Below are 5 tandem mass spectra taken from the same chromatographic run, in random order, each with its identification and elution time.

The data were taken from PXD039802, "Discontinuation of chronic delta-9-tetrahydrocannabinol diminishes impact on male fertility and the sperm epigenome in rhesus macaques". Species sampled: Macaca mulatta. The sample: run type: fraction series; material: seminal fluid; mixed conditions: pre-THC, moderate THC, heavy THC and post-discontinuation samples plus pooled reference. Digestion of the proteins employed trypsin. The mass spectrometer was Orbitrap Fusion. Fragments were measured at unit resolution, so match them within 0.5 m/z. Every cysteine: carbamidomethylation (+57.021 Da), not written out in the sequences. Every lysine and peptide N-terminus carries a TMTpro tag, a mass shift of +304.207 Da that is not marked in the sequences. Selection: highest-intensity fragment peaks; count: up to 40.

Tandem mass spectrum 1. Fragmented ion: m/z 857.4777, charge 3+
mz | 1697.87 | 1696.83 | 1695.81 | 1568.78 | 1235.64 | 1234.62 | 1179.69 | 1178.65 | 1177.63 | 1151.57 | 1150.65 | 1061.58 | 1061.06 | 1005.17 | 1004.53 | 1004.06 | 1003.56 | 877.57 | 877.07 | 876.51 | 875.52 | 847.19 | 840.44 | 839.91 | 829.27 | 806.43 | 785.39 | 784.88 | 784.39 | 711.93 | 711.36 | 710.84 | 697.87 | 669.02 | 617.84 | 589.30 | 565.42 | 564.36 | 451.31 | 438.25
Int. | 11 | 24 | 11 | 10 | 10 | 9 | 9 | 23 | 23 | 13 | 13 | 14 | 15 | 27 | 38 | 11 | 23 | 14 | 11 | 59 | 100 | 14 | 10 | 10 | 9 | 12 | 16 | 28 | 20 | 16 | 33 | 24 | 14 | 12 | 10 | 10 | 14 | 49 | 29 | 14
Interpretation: IQLM(ox)NSGIGWFQPDVLK (99%)
Annotation:
451.31 → y1+
564.36 → y2+
875.52 → y5+
438.25 → y5++
1003.56 → y6+
1150.65 → y7+
669.02 → y8++
697.87 → y9++
806.43 → b4+
1177.63 → b8+
589.30 → b8++
1234.62 → b9+
617.84 → b9++
711.36 → b10++
784.88 → b11++
1695.81 → b12+
1061.06 → b16++
839.91 → b12-H2O++ or b12-NH3++
1004.06 → b15++ or y15-H2O++
565.42 → y2+ isotope
876.51 → y5+ isotope
RT (min): 109.2

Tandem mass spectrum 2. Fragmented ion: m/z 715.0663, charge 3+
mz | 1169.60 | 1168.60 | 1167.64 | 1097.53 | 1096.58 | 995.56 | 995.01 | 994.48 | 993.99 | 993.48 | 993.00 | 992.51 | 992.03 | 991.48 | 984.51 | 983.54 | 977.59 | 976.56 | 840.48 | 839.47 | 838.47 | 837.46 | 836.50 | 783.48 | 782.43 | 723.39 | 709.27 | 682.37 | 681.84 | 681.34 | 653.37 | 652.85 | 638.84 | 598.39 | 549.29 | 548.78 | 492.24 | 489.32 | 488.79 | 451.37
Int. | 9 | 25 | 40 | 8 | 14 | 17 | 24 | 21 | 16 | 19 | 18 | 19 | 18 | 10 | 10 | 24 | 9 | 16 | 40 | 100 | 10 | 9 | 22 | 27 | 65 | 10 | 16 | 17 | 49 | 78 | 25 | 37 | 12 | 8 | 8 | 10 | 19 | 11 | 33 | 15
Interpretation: SMEAIFLAHGPSFK (99%)
Annotation:
451.37 → y1+
598.39 → y2+
782.43 → y4+
839.47 → y5+
976.56 → y6+
488.79 → y6++
723.39 → b4+
836.50 → b5+
983.54 → b6+
1096.58 → b7+
548.78 → b7++
1167.64 → b8+
652.85 → b9++
681.34 → b10++
709.27 → precursor-H2O+++
783.48 → y4+ isotope
837.46 → b5+ isotope
840.48 → y5+ isotope
977.59 → y6+ isotope
984.51 → b6+ isotope
1097.53 → b7+ isotope
1168.60 → b8+ isotope
RT (min): 88.5

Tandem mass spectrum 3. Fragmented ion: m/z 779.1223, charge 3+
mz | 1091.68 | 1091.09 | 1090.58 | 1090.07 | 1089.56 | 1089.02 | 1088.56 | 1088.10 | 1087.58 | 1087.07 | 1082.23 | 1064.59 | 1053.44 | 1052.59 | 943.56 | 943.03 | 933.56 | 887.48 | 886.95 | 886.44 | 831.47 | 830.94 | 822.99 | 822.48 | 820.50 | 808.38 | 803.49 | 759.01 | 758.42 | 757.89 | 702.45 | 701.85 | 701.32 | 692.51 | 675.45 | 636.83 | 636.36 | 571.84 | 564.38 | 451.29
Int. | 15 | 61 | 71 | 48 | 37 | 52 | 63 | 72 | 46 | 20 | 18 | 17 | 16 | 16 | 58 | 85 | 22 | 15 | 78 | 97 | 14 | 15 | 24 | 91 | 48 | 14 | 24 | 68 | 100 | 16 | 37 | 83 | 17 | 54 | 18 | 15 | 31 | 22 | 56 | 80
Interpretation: EKFEEMIQQIK (99%)
Annotation:
451.29 → y1+
564.38 → y2+
692.51 → y3+
820.50 → y4+
933.56 → y5+
1064.59 → y6+
571.84 → b4++
636.36 → b5++
701.85 → b6++
758.42 → b7++
822.48 → b8++
886.44 → b9++
943.03 → b10++
675.45 → y3-NH3+
803.49 → y4-NH3+
RT (min): 90.8

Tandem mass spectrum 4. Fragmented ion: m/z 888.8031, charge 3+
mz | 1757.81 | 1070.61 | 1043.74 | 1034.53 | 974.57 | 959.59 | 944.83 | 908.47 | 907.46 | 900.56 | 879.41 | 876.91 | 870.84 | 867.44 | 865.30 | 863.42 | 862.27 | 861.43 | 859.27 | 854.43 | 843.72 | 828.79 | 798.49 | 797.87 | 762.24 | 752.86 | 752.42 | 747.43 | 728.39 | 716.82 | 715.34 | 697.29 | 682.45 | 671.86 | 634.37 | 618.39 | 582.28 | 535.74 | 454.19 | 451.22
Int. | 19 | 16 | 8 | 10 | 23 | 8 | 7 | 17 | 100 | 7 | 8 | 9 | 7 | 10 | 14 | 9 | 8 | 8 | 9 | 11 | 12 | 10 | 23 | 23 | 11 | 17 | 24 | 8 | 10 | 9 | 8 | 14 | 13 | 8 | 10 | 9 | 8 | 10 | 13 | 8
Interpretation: DTILNINFQCAYPLDMK (99%)
Annotation:
451.22 → y1+
582.28 → y2+
697.29 → y3+
907.46 → y5+
454.19 → y5++
535.74 → y6++
715.34 → y9++
959.59 → y13++
634.37 → b3+
747.43 → b4+
861.43 → b5+
974.57 → b6+
618.39 → b8++
682.45 → b9++
762.24 → b10++
797.87 → b11++
1757.81 → b12+
879.41 → b12++
1070.61 → y6+ or b7-H2O+
908.47 → y5+ isotope
RT (min): 110.4

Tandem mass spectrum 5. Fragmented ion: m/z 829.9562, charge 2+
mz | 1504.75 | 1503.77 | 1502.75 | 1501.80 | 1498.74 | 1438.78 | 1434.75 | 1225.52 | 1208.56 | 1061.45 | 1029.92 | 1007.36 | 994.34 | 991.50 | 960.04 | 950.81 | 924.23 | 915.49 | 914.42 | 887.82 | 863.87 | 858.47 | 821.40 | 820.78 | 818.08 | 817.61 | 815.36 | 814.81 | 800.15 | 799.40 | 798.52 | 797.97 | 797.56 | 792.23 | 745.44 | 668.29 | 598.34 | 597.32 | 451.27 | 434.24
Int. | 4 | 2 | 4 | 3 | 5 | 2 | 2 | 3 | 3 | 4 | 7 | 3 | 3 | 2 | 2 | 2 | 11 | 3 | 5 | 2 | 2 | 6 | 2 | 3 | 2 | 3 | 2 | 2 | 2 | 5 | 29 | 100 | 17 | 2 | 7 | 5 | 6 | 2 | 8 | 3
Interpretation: EYAM(ox)VFFK (99%)
Annotation:
451.27 → y1+
598.34 → y2+
745.44 → y3+
991.50 → y5+
1225.52 → y7+
597.32 → b2+
668.29 → b3+
815.36 → b4+
914.42 → b5+
1061.45 → b6+
915.49 → b5+ isotope
RT (min): 95.0